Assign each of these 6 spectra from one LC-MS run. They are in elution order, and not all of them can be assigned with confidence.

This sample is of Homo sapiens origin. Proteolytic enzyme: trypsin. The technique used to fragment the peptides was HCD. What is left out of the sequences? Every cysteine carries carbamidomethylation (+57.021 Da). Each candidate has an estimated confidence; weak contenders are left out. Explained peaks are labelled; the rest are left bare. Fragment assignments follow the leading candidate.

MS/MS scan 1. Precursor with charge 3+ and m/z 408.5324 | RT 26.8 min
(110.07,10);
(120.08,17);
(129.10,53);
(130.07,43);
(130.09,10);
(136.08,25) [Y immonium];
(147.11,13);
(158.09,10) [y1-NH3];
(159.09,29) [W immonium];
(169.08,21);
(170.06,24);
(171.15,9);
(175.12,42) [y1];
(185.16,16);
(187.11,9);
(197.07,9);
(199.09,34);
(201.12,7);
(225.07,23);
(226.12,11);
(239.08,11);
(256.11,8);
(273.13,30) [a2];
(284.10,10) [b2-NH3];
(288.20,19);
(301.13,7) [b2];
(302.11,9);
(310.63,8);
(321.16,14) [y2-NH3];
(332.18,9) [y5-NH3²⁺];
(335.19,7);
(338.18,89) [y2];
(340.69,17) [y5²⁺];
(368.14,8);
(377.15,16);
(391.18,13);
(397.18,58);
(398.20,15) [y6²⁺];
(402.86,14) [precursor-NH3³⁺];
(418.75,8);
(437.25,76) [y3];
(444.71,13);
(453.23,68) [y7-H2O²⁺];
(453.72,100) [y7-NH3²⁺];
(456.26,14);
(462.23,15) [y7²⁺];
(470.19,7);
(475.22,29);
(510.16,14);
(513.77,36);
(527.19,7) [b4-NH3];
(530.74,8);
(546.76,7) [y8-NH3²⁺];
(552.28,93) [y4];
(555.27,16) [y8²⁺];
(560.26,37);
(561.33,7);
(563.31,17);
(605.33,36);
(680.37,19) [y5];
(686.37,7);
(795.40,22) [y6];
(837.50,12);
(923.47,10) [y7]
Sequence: NWQDKDVYR (prob. 99%)
Modified residues: none | Backbone bonds with an ion: 8 of 8

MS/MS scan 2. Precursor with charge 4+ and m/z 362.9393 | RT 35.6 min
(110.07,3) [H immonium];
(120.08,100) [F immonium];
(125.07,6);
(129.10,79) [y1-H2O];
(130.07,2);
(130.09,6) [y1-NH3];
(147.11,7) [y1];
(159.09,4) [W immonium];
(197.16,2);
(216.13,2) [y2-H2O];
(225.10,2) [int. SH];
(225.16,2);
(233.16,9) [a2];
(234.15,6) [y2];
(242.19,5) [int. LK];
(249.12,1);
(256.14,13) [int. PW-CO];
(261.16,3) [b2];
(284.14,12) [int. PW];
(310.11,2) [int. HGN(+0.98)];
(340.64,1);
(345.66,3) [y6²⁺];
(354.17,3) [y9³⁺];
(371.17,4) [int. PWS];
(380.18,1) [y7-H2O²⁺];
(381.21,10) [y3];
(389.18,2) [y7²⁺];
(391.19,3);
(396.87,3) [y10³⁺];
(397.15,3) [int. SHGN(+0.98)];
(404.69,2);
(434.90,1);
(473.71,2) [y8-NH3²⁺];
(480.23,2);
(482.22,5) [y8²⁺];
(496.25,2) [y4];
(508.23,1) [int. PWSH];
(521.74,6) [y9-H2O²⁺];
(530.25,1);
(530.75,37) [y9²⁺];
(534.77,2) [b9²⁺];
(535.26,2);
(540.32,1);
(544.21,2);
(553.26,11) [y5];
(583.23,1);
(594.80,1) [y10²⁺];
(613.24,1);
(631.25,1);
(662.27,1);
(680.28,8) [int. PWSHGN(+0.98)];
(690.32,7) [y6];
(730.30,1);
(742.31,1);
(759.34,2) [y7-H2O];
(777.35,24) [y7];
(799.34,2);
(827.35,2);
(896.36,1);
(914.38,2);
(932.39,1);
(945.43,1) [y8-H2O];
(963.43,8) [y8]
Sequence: FLKPWSHGN(+0.98)FSK (prob. 99%)
Modified residues: deamidation on N9 | Backbone bonds with an ion: 10 of 11

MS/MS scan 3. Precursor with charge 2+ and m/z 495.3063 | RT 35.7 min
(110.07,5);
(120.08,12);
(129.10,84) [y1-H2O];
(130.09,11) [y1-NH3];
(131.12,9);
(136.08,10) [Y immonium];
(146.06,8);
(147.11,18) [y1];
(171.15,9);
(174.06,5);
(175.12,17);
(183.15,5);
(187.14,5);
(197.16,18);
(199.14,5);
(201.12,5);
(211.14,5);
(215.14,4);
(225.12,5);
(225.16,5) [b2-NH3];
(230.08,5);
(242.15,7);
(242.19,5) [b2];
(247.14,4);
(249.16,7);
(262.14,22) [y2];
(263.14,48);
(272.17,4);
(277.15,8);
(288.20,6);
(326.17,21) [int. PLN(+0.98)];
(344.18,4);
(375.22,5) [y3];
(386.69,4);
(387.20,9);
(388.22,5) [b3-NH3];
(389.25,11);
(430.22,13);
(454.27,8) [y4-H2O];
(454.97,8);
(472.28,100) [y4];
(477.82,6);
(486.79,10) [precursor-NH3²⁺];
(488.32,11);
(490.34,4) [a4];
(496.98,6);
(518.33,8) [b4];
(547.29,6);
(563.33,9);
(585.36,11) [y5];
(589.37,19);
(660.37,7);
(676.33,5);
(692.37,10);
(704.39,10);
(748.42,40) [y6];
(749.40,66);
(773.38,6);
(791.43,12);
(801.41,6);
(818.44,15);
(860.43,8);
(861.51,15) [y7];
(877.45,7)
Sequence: KIYIPLN(+0.98)K (prob. 99%)
Modified residues: deamidation on N7 | Backbone bonds with an ion: 7 of 7

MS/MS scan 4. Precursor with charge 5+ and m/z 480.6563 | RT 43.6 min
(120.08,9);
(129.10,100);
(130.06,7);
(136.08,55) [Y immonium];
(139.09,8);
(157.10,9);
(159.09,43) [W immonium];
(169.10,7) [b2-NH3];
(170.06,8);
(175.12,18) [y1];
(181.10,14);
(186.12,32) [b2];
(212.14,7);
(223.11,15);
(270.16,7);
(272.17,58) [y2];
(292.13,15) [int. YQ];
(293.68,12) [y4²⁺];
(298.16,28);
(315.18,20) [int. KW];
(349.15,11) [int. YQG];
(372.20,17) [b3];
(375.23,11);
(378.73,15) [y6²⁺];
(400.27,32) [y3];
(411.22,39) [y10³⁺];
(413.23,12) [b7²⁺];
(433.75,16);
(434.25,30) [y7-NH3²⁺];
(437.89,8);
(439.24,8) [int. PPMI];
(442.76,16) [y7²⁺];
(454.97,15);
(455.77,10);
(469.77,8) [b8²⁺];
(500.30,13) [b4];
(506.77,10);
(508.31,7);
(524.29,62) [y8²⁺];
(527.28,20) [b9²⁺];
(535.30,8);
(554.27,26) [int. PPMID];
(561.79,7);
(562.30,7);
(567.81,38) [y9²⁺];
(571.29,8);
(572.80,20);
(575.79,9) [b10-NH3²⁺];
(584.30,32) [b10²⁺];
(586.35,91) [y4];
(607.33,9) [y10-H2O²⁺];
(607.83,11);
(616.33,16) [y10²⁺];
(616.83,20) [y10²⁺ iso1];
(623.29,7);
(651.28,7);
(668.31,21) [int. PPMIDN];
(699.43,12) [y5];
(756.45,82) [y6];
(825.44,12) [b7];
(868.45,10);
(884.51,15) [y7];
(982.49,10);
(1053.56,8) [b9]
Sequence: GKWKPPMIDNPSYQGIWKPR at M+1 (prob. 90%)
Modified residues: none | Backbone bonds with an ion: 16 of 19

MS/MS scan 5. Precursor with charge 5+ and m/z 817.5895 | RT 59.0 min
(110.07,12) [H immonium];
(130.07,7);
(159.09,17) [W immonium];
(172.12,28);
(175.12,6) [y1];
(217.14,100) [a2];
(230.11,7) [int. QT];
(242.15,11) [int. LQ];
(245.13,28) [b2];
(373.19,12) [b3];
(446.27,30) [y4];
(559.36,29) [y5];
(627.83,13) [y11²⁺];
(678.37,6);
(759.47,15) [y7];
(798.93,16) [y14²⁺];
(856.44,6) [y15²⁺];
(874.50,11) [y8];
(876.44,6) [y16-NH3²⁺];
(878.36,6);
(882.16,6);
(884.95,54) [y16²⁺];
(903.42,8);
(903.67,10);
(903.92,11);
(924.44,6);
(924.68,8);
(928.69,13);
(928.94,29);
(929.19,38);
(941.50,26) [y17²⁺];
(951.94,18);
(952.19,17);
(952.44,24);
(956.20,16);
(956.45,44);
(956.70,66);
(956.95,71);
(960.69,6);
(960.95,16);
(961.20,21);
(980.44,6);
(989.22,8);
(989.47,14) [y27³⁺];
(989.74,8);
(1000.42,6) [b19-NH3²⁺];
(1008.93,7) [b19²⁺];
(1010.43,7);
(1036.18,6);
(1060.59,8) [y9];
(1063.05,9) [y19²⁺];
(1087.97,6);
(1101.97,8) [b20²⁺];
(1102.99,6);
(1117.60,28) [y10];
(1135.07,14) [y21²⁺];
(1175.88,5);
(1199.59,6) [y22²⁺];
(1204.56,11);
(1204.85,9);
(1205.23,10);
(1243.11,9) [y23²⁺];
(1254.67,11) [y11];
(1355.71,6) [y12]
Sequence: MLQTSSFAN(+0.98)HSWAHSEGSGWLGDLQTHGWDTVLGTIR (prob. 90%) or MLQ(+0.98)TSSFANHSWAHSEGSGWLGDLQTHGWDTVLGTIR (prob. 5%)
Modified residues: deamidation on N9 | Backbone bonds with an ion: 21 of 36

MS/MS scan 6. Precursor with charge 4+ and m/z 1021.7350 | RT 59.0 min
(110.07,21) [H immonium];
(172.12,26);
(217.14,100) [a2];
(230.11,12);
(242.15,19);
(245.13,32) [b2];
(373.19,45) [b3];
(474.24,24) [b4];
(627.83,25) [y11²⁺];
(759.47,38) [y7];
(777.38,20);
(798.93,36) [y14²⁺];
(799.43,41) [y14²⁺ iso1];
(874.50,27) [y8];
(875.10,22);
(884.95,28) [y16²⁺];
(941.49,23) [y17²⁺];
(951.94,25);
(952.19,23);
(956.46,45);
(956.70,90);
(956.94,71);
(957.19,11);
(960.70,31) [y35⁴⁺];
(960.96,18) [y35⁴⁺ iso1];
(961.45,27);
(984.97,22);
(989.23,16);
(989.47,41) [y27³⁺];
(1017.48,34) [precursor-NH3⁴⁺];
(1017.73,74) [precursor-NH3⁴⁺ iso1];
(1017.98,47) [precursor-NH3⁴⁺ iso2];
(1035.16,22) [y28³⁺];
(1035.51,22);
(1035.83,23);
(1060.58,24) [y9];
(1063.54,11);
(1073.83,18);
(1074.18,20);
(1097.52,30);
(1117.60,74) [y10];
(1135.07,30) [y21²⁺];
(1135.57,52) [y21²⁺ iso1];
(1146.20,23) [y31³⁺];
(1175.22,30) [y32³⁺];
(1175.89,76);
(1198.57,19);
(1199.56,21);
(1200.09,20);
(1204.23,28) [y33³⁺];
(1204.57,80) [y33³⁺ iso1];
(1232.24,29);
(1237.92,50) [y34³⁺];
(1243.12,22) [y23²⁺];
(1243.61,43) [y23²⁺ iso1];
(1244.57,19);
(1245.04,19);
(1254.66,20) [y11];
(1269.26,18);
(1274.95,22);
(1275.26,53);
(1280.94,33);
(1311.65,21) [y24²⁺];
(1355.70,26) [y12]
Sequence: MLQTSSFAN(+0.98)HSWAHSEGSGWLGDLQTHGWDTVLGTIR (prob. 70%) or MLQTSSFANHSWAHSEGSGWLGDLQTHGWDTVLGTIR at M+1 (prob. 25%)